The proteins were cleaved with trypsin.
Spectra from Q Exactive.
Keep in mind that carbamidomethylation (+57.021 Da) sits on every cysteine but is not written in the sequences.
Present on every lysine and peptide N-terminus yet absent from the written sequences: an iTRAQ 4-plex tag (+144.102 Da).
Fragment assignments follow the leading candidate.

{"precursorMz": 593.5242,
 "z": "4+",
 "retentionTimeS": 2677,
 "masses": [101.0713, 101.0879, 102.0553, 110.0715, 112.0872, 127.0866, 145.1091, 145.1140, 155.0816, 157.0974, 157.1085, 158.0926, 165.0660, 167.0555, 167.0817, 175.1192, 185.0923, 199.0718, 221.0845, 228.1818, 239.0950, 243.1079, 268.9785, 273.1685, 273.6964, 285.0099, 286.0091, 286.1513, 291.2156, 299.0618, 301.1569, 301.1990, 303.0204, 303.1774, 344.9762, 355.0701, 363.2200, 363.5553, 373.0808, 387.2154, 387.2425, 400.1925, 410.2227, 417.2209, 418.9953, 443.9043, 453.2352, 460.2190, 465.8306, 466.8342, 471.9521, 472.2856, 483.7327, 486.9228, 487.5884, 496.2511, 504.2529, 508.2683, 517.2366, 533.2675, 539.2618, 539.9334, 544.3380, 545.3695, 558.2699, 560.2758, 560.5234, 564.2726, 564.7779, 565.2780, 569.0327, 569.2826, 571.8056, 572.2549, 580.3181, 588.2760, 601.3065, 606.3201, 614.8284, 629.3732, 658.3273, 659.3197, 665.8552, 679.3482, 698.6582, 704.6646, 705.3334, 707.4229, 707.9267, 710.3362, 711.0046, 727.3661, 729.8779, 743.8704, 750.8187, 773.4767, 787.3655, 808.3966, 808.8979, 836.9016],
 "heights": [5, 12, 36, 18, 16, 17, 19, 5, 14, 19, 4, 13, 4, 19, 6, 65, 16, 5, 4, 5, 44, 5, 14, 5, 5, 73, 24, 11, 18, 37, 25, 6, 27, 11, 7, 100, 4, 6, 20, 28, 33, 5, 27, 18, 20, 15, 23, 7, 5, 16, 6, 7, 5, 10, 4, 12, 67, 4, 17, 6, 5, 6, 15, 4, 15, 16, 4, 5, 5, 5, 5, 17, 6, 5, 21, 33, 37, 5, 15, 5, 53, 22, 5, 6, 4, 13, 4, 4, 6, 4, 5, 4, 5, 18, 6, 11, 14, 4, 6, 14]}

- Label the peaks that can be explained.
  101.0713 [immonium Q] | 102.0553 [immonium E] | 112.0872 [immonium R-NH3] | 145.1091 [whole tag] | 157.1085 [y1-H2O+] | 158.0926 [y1-NH3+] | 175.1192 [y1+] | 273.1685 [b1+] | 286.1513 [y2-NH3+] | 301.1569 [y5++] | 303.1774 [y2+] | 387.2154 [b7+++] | 387.2425 [b4++] | 400.1925 [y3-NH3+] | 417.2209 [y3+] | 504.2529 [y4+] | 545.3695 [b2+] | 569.0327 [parent-H3PO4++++] | 571.8056 [b7-NH3++] | 580.3181 [b7++] | 601.3065 [y5+] | 614.8284 [b8-H3PO4++] | 658.3273 [y6+] | 679.3482 [b9-H3PO4++] | 743.8704 [b10-H3PO4++] | 750.8187 [y13-H3PO4++] | 773.4767 [b4+] | 787.3655 [y7+] | 808.3966 [b11-H3PO4++] | 808.8979 [b11-H3PO4++ iso1] | 836.9016 [b12-H3PO4++]

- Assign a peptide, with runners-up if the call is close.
  QKIDDRDS[+79.9663]EEEGPSNQR
Assignment confidence: very high, 99%

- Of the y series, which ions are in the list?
  y1, y2, y3, y4, y5, y6 and y7.

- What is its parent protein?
  ATP-dependent RNA helicase DDX54 (Ddx54, Q8K4L0), residues 767 to 783.

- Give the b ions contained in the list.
  b1, b2, b4 and b7.